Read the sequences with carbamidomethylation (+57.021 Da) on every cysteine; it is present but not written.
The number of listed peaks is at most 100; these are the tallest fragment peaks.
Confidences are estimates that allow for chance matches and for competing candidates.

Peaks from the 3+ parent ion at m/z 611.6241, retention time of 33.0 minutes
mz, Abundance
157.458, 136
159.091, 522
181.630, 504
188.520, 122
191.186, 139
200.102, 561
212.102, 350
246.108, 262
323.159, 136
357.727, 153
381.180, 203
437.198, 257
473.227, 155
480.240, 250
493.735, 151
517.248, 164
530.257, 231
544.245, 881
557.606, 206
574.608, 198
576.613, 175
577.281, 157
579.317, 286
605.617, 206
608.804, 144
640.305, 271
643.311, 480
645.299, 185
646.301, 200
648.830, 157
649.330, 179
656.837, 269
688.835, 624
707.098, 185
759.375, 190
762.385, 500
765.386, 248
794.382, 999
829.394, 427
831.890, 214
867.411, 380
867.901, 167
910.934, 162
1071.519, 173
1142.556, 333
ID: SGTPNPHAELWVYSM[Oxidation]K
P(correct): 0.99
Chemical formula: C82H121N21O25S
Monoisotopic mass: 1831.8563 Da
Matched intensity: 57%
Bond coverage: 9 of 15
Protein: Dipeptidyl aminopeptidase B (DAP2, P18962)
Protein's organism: Saccharomyces cerevisiae
Measured neutral mass: 1831.850 Da
Residues the ladder does not order: S1-T3, P4-N5, E9-L10, S14-K16
Marked peaks:
159.091: imm W
212.102: int(PN)
246.108: b3
381.180: y3
437.198: b9-H2O^2+
493.735: b10-H2O^2+
517.248: int(PNPHA)
544.245: y4
579.317: y5-CH4SO
605.617: precursor-H2O^3+
640.305: y10^2+
643.311: y5
656.837: y11-CH4SO^2+
688.835: y11^2+
762.385: y13-CH4SO^2+
794.382: y13^2+
829.394: y6
1071.519: y8
1142.556: y9

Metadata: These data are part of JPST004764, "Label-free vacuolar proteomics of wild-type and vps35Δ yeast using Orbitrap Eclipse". Origin (species): Saccharomyces cerevisiae. The sample: strain: BY4741; material: isolated vacuoles; genotype: vps35 deletion; time: stationary phase. For digestion, trypsin was used. MS2 spectra: HCD, acquired on Orbitrap Eclipse.